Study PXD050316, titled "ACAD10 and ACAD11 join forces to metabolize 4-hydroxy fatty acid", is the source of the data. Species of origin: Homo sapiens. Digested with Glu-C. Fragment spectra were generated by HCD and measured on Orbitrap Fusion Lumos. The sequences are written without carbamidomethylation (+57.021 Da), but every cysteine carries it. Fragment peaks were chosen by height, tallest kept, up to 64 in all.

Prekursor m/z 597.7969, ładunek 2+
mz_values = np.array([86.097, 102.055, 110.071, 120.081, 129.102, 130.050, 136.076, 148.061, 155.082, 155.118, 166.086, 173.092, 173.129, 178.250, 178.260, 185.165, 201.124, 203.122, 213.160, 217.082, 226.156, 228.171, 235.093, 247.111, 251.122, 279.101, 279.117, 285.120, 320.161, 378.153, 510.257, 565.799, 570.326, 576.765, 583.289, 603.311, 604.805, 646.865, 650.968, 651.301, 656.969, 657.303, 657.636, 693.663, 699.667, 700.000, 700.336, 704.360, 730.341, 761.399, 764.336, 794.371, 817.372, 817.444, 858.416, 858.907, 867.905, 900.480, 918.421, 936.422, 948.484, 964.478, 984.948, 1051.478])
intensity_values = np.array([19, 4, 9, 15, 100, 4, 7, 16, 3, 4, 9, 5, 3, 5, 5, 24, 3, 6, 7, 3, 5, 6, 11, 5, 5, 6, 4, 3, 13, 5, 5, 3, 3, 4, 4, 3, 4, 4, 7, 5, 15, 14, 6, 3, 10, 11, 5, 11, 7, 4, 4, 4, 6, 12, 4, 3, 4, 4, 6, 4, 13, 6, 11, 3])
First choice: VM[Oxidation]MLTERVAE
Probability: 98%
Modifications: oxidation on M2; Formula: C49H87N13O17S2; Precursor mass error: +0.7 ppm; Intensity explained: 18%; Backbone bonds with an ion: 5 of 9; Species: Homo sapiens; Precursor neutral mass: 1193.579 Da
Peaks accounted for:
148.061  y1 +E
603.311  y5
704.360  y6 +T
817.444  y7 +L
948.484  y8 +M
247.111  b2 +VM[Oxidation]
378.153  b3 +M
130.050  y1-H2O
565.799  p-CH4SO²⁺
86.097  immonium L/I
102.055  immonium E